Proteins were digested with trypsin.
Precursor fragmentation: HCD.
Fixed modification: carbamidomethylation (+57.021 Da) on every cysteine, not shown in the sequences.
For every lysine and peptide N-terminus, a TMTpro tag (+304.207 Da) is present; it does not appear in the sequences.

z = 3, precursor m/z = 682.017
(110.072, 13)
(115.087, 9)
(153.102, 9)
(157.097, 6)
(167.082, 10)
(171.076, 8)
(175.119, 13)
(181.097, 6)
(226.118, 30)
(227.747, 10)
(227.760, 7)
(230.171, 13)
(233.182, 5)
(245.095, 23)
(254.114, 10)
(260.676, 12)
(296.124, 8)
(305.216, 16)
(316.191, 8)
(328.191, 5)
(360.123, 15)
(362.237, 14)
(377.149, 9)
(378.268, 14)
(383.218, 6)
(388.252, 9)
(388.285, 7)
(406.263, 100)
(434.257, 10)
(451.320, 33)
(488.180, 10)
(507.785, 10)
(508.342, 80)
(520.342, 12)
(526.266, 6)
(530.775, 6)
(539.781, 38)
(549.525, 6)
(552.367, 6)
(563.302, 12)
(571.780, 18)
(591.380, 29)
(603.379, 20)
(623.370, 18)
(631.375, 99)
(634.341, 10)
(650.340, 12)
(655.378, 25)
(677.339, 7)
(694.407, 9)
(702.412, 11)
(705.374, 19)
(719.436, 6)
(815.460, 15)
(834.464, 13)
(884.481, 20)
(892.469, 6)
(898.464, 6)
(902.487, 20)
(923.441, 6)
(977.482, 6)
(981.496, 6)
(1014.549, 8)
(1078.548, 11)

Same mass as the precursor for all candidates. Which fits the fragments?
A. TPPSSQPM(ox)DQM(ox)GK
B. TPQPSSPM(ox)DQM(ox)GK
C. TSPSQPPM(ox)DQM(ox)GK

Option B.

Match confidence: 99%
Ion assignments:
b1: 406.26
b3: 631.38
y2: 508.34
y7-CH4SO^2+: 539.78
y1: 451.32
int PQ: 226.12
y3-CH4SO: 591.38
y3: 655.38
int PM(ox): 245.10
b6: 902.49
b6-H2O: 884.48
a3: 603.38
y7^2+: 571.78
cleaved tag: 305.22
b5: 815.46
int PM(ox)D: 360.12
a1: 378.27
y5-CH4SO: 834.46
y7-CH4SO: 1078.55
int PM(ox)DQ: 488.18
y4-CH4SO: 719.44
y6-CH4SO: 981.50
y5: 898.46
y3^2+: 328.19